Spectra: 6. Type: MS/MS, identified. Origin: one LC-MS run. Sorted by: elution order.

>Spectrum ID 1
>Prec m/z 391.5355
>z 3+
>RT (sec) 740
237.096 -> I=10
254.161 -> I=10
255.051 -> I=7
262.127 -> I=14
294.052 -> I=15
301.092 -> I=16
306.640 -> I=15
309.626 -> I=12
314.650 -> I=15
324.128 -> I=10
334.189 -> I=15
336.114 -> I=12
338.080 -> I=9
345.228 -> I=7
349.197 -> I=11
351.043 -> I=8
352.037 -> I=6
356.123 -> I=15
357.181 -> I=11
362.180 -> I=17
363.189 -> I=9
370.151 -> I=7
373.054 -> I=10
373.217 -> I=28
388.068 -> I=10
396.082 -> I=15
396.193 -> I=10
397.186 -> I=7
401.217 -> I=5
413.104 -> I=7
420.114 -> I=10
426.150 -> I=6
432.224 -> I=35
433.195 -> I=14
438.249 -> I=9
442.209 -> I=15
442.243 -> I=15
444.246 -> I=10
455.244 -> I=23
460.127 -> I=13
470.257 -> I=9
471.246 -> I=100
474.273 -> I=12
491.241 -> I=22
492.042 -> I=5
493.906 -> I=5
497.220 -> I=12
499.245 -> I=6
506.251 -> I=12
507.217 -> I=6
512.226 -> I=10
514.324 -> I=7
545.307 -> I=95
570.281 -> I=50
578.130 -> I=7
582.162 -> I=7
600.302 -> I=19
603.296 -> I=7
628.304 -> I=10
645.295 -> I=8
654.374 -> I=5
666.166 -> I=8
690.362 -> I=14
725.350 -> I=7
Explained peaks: 432.224 y3 | 545.307 y4 | 491.241 b4 | 628.304 b5 | 314.650 b5++ | 471.246 y7-H2O++ | 349.197 a3 | 600.302 a5
Assignment: GRYNHLEQR
Confidence: 85%
Alternatives: something unlisted (confidence 15%)
Modified residues: none
Error: +0.0 ppm
Share of listed intensity explained: 33%

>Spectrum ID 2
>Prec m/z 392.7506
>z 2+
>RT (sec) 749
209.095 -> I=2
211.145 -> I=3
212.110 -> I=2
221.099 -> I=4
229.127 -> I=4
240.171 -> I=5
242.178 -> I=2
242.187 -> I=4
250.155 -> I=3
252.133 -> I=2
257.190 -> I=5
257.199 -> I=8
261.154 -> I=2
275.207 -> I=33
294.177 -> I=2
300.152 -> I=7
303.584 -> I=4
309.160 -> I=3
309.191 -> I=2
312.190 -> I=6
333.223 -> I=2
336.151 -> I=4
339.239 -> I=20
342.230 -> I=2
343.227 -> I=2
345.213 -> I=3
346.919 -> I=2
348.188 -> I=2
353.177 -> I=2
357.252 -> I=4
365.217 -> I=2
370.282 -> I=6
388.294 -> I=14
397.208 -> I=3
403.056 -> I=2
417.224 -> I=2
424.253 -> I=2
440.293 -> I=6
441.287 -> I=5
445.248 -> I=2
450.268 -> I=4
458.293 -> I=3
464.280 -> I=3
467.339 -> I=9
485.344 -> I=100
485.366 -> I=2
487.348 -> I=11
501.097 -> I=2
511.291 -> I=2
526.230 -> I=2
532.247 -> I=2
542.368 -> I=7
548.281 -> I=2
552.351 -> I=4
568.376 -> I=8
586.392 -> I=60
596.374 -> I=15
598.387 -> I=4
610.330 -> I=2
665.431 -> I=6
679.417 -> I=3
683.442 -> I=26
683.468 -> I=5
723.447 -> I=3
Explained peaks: 275.207 y2 | 388.294 y3 | 485.344 y4 | 586.392 y5 | 683.442 y6 | 342.230 y6++ | 300.152 b3 | 397.208 b4 | 257.199 y2-H2O | 370.282 y3-H2O | 568.376 y5-H2O | 665.431 y6-H2O | 333.223 y6-H2O++ | 211.145 int PI | 242.187 int IK | 312.190 int TPI | 339.239 int PIK
Assignment: TPTPIKK
Confidence: 99%
Modified residues: none
Error: +1.5 ppm
Share of listed intensity explained: 65%

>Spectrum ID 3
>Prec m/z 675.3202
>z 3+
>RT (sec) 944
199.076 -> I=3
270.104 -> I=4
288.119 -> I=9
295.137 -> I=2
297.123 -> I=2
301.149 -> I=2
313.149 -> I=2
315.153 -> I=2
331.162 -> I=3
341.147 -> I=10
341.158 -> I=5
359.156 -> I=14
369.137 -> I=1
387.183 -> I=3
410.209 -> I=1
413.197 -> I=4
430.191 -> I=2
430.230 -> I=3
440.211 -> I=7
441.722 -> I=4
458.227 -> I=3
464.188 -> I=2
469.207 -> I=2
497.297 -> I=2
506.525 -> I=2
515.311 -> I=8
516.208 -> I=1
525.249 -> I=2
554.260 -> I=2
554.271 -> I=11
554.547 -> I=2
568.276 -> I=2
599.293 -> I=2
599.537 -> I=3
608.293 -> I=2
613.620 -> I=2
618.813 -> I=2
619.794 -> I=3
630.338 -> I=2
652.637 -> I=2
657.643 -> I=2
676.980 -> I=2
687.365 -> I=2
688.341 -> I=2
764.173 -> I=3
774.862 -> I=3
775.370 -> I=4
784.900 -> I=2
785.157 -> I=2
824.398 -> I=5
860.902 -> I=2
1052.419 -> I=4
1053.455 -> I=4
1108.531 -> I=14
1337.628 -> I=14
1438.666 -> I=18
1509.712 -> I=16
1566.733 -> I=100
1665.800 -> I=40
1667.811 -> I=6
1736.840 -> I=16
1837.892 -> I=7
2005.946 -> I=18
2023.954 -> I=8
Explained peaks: 515.311 y4 | 630.338 y5 | 687.365 y6 | 554.271 y10++ | 1337.628 y12 | 1438.666 y13 | 1509.712 y14 | 1566.733 y15 | 1665.800 y16 | 1736.840 y17 | 1837.892 y18 | 288.119 b3 | 359.156 b4 | 458.227 b5 | 497.297 y4-H2O | 774.862 y15-H2O++ | 824.398 y16-H2O++ | 341.147 b4-H2O | 440.211 b5-H2O | 568.276 b7-H2O | 331.162 a4 | 430.230 a5 | 2023.954 parent
Assignment: ADTAVGATTEPEHGGDPSRR
Confidence: 99%
Modified residues: none
Error: +1.6 ppm
Share of listed intensity explained: 71%

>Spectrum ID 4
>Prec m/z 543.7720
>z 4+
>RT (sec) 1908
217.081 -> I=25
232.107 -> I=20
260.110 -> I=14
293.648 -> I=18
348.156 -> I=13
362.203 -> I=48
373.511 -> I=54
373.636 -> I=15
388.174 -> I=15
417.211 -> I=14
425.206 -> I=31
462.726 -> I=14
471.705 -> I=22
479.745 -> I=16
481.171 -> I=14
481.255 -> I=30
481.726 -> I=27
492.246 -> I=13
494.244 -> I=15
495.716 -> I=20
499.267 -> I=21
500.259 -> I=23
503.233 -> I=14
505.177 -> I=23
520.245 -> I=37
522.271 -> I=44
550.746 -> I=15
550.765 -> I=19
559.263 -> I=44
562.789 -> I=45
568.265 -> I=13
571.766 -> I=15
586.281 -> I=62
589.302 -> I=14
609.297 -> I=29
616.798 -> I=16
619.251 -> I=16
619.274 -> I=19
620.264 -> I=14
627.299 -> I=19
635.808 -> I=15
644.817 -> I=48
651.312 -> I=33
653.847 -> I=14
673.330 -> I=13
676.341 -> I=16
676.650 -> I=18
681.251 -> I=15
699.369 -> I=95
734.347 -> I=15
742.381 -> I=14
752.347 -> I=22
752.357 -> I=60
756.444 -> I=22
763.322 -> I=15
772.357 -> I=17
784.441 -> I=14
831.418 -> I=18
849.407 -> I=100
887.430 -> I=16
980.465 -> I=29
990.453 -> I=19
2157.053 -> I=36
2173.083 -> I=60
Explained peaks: 362.203 y3 | 499.267 y4 | 980.465 y9 | 559.263 y10++ | 586.281 b6 | 293.648 b6++ | 699.369 b7 | 417.211 b12+++ | 481.255 y4-H2O | 425.206 y7-NH3++ | 481.726 y9-H2O++ | 550.746 y10-NH3++ | 635.808 y12-NH3++ | 849.407 y15-H2O++ | 568.265 b6-H2O | 616.798 b12-NH3++ | 644.817 b13-H2O++ | 673.330 b14-H2O++
Assignment: DGVKGELWAVHGGGFYHSQK
Confidence: 90%
Modified residues: none
Error: +1.9 ppm
Share of listed intensity explained: 38%

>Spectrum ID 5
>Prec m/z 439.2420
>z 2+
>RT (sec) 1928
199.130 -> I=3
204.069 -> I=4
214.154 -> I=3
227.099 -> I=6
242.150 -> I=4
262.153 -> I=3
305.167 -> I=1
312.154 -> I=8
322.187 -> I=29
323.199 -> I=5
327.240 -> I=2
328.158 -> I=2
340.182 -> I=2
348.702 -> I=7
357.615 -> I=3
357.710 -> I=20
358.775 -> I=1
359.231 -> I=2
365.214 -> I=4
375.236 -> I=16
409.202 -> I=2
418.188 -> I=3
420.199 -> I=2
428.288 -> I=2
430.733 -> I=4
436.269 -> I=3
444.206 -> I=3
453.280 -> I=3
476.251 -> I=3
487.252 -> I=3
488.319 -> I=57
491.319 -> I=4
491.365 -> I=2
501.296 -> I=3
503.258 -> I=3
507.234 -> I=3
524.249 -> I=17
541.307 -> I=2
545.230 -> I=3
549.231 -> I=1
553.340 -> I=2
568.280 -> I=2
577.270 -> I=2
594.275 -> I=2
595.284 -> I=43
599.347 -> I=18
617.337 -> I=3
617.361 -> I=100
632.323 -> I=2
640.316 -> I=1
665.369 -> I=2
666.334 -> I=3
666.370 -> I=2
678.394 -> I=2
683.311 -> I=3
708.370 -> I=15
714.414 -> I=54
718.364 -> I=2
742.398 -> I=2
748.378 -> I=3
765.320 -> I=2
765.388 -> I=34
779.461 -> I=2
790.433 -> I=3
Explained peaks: 375.236 y3 | 488.319 y4 | 617.361 y5 | 714.414 y6 | 357.710 y6++ | 599.347 y5-H2O | 348.702 y6-H2O++ | 430.733 parent-NH3++
Assignment: YPELSLR
Confidence: 98%
Modified residues: none
Error: -1.2 ppm
Share of listed intensity explained: 50%
Apparently also in the isolation window: LGLASDFR [z=2] - 322.187 y2 | 524.249 y4 | 595.284 y5 | 708.370 y6 | 765.388 y7

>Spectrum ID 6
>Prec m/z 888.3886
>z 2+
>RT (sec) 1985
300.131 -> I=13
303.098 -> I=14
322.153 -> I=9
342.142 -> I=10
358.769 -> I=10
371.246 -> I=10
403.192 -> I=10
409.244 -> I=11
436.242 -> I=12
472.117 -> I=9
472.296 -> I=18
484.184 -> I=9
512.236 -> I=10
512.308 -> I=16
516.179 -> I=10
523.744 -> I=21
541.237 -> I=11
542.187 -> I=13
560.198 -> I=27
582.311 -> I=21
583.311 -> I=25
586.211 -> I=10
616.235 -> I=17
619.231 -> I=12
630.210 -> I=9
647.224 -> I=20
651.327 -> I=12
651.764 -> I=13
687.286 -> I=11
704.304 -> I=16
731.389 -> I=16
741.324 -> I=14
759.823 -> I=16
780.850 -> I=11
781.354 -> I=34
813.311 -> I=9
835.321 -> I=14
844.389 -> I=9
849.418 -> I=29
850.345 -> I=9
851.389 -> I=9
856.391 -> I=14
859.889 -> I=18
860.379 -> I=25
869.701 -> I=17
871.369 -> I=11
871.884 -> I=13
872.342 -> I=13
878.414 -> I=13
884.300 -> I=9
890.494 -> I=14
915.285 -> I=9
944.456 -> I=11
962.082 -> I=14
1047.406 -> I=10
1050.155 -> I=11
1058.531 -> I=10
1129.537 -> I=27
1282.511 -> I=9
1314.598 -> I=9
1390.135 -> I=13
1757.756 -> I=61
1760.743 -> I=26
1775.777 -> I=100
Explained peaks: 322.153 y2 | 582.311 y4 | 944.456 y7 | 1129.537 y9 | 560.198 b5 | 647.224 b6 | 1047.406 b10 | 542.187 b5-H2O | 630.210 b6-NH3 | 619.231 a6
Assignment: SEDNNSANSQFFLM(ox)R
Confidence: 90%
Modified residues: oxidation on M14
Error: +2.6 ppm
Share of listed intensity explained: 15%

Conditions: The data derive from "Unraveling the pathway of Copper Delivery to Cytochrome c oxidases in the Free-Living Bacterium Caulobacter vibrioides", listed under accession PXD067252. Taxon: Caulobacter vibrioides NA1000. Sample details: strain: NA1000; material: whole cells. Digest: trypsin. The data come from timsTOF Pro.